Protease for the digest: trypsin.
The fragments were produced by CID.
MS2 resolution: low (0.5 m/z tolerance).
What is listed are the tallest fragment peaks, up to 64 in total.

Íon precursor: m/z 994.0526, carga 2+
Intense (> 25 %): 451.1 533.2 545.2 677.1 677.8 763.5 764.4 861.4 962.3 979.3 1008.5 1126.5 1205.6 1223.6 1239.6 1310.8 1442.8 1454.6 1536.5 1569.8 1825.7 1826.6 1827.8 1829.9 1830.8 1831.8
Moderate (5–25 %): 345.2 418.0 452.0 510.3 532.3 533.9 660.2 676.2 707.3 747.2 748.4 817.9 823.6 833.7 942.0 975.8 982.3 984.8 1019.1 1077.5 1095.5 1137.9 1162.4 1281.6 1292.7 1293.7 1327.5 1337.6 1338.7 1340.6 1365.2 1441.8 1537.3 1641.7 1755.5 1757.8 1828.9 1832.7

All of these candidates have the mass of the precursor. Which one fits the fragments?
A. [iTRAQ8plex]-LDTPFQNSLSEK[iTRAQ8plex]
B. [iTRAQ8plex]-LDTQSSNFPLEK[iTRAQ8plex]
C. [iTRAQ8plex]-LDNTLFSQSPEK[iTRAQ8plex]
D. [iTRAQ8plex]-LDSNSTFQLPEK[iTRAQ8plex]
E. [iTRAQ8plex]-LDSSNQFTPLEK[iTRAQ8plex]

C: [iTRAQ8plex]-LDNTLFSQSPEK[iTRAQ8plex]. Matching the b and y ions to the spectrum gives 7 for A, 7 for B, 18 for C, 8 for D and 7 for E.

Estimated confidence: almost certain, 99%
What each peak is: y1 at 451.1; b2 at 533.2; y3 at 677.1; b4 at 748.4; y4 at 764.4; b5 at 861.4; y6 at 979.3; precursor-18^2 at 984.8; b6 at 1008.5; b7-18 at 1077.5; b7 at 1095.5; y7 at 1126.5; b8-18 at 1205.6; b8 at 1223.6; y8 at 1239.6; b9-18 at 1292.7; b9 at 1310.8; y9 at 1340.6; y10 at 1454.6; y11 at 1569.8